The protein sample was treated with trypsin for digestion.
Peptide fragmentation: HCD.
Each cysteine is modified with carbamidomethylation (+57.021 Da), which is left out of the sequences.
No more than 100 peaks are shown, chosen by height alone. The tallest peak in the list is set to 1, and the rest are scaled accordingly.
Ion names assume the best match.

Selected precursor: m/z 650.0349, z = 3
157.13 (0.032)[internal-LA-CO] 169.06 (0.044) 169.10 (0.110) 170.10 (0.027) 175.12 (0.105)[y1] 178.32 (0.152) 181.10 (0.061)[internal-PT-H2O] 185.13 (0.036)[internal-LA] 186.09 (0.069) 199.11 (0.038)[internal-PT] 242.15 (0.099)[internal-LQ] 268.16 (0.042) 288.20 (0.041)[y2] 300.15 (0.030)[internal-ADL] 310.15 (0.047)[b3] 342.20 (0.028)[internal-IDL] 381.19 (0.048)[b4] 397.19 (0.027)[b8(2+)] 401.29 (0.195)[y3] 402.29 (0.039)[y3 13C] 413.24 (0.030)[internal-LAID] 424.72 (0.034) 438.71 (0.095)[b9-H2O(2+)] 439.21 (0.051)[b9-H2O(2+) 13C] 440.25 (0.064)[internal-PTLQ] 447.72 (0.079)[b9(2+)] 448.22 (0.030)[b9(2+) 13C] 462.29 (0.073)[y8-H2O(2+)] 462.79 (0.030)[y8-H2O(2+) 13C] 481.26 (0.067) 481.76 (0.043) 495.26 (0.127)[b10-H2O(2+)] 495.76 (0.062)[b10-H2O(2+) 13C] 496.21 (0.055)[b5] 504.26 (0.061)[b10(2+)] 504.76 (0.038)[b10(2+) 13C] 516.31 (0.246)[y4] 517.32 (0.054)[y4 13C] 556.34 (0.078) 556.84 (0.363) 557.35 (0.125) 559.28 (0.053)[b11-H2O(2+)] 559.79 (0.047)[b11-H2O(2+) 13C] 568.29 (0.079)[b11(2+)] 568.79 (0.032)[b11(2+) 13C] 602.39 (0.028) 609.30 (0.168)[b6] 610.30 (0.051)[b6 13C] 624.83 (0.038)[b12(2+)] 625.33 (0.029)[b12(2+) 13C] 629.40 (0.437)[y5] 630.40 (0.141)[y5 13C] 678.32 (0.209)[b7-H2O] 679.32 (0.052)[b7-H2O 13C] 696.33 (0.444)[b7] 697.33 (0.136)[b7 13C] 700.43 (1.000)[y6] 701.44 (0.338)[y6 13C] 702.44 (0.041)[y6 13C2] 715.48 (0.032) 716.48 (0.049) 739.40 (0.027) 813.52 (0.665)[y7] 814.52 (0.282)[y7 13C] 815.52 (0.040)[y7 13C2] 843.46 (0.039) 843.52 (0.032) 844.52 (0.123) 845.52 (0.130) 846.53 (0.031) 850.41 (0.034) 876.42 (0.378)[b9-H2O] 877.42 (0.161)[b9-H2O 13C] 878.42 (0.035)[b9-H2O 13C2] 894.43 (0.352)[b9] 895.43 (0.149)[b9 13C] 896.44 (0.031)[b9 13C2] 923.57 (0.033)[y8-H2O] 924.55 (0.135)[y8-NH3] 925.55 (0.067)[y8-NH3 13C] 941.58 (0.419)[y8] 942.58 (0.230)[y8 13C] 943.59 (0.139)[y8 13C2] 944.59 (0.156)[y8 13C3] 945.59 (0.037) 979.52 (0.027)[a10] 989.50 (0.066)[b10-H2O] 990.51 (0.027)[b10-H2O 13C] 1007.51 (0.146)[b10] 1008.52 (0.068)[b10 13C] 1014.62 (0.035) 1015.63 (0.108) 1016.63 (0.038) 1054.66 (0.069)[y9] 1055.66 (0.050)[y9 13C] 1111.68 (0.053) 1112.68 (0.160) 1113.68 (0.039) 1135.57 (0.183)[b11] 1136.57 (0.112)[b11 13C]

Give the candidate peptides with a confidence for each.
TAHADLSPTLQLAIDLIR
Estimated probability: 99%

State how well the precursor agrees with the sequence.
The calculated m/z comes out at 650.0336, for an error of +2.0 ppm.

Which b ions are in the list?
b3, b4, b5, b6, b7, b8, b9, b10, b11 and b12.

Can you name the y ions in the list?
y1, y2, y3, y4, y5, y6, y7, y8 and y9.

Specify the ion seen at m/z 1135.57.
m/z 1135.57 is b11: the first 11 residues (TAHADLSPTLQ), charge 1+.